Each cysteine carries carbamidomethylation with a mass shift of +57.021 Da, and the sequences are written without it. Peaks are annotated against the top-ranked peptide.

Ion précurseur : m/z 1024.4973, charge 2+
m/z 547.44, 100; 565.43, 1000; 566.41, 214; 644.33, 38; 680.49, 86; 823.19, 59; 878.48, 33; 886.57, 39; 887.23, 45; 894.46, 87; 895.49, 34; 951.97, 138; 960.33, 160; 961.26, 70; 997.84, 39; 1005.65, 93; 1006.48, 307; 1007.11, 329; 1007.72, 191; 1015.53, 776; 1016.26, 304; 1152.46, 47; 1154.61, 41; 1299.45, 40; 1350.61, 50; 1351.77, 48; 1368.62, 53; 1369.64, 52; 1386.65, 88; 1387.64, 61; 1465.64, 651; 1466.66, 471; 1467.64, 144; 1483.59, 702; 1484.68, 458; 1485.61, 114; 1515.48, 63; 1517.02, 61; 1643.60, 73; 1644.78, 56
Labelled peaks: 565.43 (y5), 680.49 (y6 +D), 894.46 (y8 +TL), 1152.46 (y10 +EE), 1299.45 (y11 +F), 1386.65 (y12 +S), 1643.60 (y14 +KE), 886.57 (y15^2+ +K), 960.33 (y16^2+ +F), 1154.61 (b9), 1483.59 (b12 +TLD), 547.44 (y5-18), 1005.65 (y9-18), 1006.48 (y9-17), 644.33 (b5-18), 878.48 (b7-18), 1350.61 (b11-18), 1465.64 (b12-18), 1015.53 (precursor-18^2+), 566.41 (y5 isotope), 895.49 (y8 isotope), 1387.64 (y12 isotope), 1466.66 (b12-18 isotope), 1484.68 (b12 isotope), 1644.78 (y14 isotope)
Interpretation: EFKKESFEETLDPFSSK (near certain, 99%)
Mods: none; Molecular formula: C93H138N20O32; Precursor error: +0.7 ppm; Share of listed intensity explained: 77%; Cleavages seen: 9 of 16; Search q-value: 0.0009; Order not shown by the fragments: K4-E5, T10-L11, P13-K17

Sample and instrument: The sample was prepared from Mus musculus. The study asks how persistent DNA damage in macrophages lacking the ERCC1-XPF repair endonuclease drives extracellular vesicle secretion and systemic metabolic changes. For proteomics, conditioned serum-free media from Ercc1-deficient (Er1F/-) and control (Er1F/+) bone marrow-derived macrophages were separated by SDS-PAGE. Each lane was cut into gel slices and analysed by label-free LC-MS/MS. Serum-free BMDM media (24 h) concentrated with Amicon filters, 10% SDS-PAGE, lane cut into 16 slices, in-gel trypsin digestion; nLC-ESI-MS/MS on LTQ-Orbitrap XL with Easy nLC, C18 Reprosil column, water-acetonitrile gradient. Conditions of this sample: run type: fraction series; material: bone marrow-derived macrophage conditioned medium; medium: serum-free medium; time: 24 hours culture; extract: SDS-PAGE gel slices, in-gel trypsin digest. The protease used was trypsin. Low-resolution MS/MS; allow 0.5 m/z on fragment masses.